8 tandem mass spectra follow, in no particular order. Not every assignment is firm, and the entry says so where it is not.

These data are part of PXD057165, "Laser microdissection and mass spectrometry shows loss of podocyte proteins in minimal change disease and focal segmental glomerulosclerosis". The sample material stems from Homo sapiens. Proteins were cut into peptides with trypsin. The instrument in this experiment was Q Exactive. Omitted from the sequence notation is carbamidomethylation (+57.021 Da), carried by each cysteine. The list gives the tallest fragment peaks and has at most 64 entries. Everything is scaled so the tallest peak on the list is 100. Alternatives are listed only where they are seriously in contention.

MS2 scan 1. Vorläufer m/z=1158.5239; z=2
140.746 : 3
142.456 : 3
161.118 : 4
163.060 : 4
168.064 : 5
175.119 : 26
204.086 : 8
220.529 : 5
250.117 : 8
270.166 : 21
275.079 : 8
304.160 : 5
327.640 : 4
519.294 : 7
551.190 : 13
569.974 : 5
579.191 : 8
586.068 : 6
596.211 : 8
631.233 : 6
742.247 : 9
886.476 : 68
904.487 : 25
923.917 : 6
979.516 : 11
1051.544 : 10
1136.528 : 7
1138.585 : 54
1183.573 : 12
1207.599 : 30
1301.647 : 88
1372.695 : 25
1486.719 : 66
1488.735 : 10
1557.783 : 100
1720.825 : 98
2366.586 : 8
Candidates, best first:
1) GTCNYYANAYSFW[+15.9949]LATIER (0.70)
Matched peaks:
140.746 : 3 = none
142.456 : 3 = none
161.118 : 4 = none
163.060 : 4 = none
168.064 : 5 = none
175.119 : 26 = y(1)
204.086 : 8 = none
220.529 : 5 = none
250.117 : 8 = none
270.166 : 21 = none
275.079 : 8 = internal CN
304.160 : 5 = y(2)
327.640 : 4 = none
519.294 : 7 = none
551.190 : 13 = none
569.974 : 5 = none
579.191 : 8 = b(5)-NH3
586.068 : 6 = none
596.211 : 8 = b(5)
631.233 : 6 = none
742.247 : 9 = b(6)-NH3
886.476 : 68 = y(7)-H2O
904.487 : 25 = y(7)
923.917 : 6 = none
979.516 : 11 = none
1051.544 : 10 = y(8)
1136.528 : 7 = none
1138.585 : 54 = y(9)
1183.573 : 12 = none
1207.599 : 30 = none
1301.647 : 88 = y(10)
1372.695 : 25 = y(11)
1486.719 : 66 = y(12)
1488.735 : 10 = none
1557.783 : 100 = y(13)
1720.825 : 98 = y(14)
2366.586 : 8 = none

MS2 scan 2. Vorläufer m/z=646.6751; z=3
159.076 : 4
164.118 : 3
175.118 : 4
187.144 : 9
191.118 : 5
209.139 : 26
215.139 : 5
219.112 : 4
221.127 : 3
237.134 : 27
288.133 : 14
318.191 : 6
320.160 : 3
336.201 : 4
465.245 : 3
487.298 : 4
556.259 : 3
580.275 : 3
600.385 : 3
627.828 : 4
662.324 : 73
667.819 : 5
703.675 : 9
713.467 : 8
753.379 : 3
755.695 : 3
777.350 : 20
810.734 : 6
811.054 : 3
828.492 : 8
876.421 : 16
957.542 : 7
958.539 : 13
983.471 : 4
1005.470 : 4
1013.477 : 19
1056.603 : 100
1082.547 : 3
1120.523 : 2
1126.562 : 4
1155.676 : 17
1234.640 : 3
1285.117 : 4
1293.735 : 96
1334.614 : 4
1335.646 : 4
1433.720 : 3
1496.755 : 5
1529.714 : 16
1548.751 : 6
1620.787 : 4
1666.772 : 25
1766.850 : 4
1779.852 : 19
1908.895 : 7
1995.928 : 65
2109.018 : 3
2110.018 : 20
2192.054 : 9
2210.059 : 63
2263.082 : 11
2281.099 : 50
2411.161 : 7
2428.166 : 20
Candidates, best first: unknown

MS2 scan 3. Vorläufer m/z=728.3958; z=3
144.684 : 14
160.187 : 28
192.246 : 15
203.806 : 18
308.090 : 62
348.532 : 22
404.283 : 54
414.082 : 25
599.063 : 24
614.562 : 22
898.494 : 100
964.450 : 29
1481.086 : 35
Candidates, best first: unidentified

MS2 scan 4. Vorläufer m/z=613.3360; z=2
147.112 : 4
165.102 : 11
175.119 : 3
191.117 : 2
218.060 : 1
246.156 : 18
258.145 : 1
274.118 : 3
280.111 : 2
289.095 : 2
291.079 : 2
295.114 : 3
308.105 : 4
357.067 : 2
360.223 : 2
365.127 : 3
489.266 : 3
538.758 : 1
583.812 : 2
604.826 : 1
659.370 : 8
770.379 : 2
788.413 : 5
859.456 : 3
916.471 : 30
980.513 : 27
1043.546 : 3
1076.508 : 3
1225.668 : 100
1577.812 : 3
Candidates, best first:
1) [+26.0157]-RAEQLLQDAR (0.35)
Matched peaks:
147.112 : 4 = none
165.102 : 11 = none
175.119 : 3 = y(1)
191.117 : 2 = none
218.060 : 1 = none
246.156 : 18 = y(2)
258.145 : 1 = none
274.118 : 3 = none
280.111 : 2 = none
289.095 : 2 = none
291.079 : 2 = none
295.114 : 3 = none
308.105 : 4 = none
357.067 : 2 = none
360.223 : 2 = none
365.127 : 3 = none
489.266 : 3 = none
538.758 : 1 = none
583.812 : 2 = none
604.826 : 1 = p-NH3^2
659.370 : 8 = none
770.379 : 2 = none
788.413 : 5 = none
859.456 : 3 = none
916.471 : 30 = none
980.513 : 27 = b(8)
1043.546 : 3 = y(9)
1076.508 : 3 = none
1225.668 : 100 = p
1577.812 : 3 = none

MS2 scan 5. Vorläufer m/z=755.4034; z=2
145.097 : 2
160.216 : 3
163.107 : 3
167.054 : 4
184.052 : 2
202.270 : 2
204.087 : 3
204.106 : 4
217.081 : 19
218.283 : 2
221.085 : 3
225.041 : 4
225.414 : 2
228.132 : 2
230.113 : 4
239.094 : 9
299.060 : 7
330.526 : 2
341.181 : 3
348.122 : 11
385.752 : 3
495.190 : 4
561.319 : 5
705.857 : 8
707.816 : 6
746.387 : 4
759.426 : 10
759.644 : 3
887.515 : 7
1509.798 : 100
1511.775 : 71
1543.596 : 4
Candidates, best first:
1) SEMFKKPTP[+15.9949]STLK (0.30)
Matched peaks:
145.097 : 2 = none
160.216 : 3 = none
163.107 : 3 = none
167.054 : 4 = none
184.052 : 2 = none
202.270 : 2 = none
204.087 : 3 = none
204.106 : 4 = none
217.081 : 19 = b(2)
218.283 : 2 = none
221.085 : 3 = none
225.041 : 4 = none
225.414 : 2 = none
228.132 : 2 = none
230.113 : 4 = none
239.094 : 9 = none
299.060 : 7 = none
330.526 : 2 = none
341.181 : 3 = none
348.122 : 11 = b(3)
385.752 : 3 = none
495.190 : 4 = b(4)
561.319 : 5 = y(5)
705.857 : 8 = none
707.816 : 6 = none
746.387 : 4 = p-H2O^2
759.426 : 10 = y(7)
759.644 : 3 = none
887.515 : 7 = y(8)
1509.798 : 100 = p
1511.775 : 71 = none
1543.596 : 4 = none

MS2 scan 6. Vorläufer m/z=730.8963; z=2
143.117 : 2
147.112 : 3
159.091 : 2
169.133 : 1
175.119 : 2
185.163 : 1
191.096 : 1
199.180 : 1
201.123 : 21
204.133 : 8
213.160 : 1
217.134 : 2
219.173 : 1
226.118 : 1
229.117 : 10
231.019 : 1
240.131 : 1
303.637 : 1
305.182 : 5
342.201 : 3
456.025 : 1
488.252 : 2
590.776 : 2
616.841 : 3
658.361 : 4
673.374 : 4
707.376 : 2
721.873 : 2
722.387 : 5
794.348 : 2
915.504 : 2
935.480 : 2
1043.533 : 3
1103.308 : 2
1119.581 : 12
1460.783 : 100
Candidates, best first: unknown

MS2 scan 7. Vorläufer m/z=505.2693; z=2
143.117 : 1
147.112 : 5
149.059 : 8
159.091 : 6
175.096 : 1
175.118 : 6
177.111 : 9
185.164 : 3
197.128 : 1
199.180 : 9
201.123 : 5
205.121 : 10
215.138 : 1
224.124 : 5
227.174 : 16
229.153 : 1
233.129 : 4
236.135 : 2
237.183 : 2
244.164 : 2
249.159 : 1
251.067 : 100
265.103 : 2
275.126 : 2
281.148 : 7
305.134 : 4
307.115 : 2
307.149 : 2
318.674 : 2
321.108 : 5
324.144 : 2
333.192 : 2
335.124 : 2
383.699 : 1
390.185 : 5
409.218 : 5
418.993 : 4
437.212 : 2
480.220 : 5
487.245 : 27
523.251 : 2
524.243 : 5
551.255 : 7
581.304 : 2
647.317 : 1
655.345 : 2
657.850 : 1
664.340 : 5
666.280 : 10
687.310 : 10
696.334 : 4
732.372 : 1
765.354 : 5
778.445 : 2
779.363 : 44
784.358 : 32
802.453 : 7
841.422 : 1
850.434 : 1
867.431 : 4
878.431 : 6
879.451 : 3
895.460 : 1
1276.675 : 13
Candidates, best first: no confident match

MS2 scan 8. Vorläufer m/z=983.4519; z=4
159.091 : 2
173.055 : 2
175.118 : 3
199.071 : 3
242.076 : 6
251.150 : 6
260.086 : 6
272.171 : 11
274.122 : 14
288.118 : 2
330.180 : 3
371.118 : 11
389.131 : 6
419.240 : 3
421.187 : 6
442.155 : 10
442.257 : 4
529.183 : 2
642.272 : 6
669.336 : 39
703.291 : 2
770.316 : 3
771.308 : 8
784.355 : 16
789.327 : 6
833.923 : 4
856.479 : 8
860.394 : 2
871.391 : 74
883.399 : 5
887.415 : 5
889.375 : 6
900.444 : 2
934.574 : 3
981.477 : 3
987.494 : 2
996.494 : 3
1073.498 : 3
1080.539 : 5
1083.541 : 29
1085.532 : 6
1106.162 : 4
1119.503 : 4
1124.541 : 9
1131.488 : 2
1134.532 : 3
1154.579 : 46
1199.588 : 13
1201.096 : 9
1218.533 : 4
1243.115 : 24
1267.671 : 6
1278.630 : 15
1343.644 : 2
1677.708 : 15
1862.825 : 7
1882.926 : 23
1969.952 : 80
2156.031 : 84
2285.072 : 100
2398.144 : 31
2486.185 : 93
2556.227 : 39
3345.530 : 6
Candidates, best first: unassigned